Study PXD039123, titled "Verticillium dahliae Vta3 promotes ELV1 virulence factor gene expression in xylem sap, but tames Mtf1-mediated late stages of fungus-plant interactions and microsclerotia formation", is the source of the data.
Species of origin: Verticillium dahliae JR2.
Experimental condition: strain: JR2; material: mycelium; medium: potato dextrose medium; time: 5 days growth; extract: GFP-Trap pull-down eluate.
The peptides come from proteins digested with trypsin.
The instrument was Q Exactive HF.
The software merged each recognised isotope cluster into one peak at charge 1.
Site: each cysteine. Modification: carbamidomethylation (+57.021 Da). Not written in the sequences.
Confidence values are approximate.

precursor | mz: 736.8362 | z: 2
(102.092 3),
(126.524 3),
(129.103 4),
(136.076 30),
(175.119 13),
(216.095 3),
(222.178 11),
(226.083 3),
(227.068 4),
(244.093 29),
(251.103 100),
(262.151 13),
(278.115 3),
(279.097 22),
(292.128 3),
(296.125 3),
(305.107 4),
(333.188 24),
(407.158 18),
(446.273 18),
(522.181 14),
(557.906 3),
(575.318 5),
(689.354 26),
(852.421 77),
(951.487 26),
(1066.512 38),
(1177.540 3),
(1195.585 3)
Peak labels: 136.08: imm(Y); 175.12: y1; 244.09: int(QD); 251.10: a2; 262.15: y2; 278.12: int(YN); 279.10: b2; 292.13: int(YQ); 333.19: y3; 407.16: b3; 446.27: y4; 522.18: b4; 575.32: y5; 689.35: y6; 852.42: y7; 951.49: y8; 1066.51: y9; 1177.54: y10-NH3
Best hit: DYQDVYNEIASR (prob. 0.99)
PTMs: none
Elemental formula: C63H93N17O24
Precursor error: -0.1 ppm
Share of listed intensity explained: 91%
Neutral mass: 1471.658 Da
Order not shown by the fragments: D1-Y2